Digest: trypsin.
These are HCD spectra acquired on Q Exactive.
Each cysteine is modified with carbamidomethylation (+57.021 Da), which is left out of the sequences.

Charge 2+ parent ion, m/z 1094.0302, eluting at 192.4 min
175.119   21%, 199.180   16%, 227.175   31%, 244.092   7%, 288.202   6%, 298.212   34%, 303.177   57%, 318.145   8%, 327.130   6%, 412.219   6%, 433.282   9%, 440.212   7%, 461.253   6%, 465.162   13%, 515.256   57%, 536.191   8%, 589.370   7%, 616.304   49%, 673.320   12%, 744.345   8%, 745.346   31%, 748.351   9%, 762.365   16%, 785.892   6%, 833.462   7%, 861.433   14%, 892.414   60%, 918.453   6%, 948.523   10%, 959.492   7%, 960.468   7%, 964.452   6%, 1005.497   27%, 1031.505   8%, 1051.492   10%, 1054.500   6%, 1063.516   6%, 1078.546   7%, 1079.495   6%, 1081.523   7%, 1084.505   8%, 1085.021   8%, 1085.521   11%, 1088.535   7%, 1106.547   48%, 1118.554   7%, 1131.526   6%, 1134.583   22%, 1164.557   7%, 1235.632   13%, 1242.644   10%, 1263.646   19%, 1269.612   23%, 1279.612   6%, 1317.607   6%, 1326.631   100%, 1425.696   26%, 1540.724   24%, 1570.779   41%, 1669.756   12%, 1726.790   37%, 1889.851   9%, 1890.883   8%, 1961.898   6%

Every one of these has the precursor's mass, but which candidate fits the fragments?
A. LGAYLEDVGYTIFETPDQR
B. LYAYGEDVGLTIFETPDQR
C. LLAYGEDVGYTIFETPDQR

C

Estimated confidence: firm, 99%
Peak identities:
  1326.63 y11
  892.41 y7
  515.26 y4
  303.18 y2
  616.30 y5
  1106.55 y9
  1726.79 y15
  298.21 b3
  227.18 b2
  745.35 y6
  1005.50 y8
  1425.70 y12
  1540.72 y13
  1269.61 y10
  175.12 y1
  199.18 a2
  762.37 b7
  861.43 b8
  465.16 YGED internal
  1669.76 y14
  1085.52 precursor-NH3²⁺
  1889.85 y16
  1085.02 precursor-H2O²⁺
  1081.52 b10
  1164.56 b11-H2O
  244.09 DQ internal
  1088.54 y9-H2O
  1063.52 b10-H2O
  918.45 b9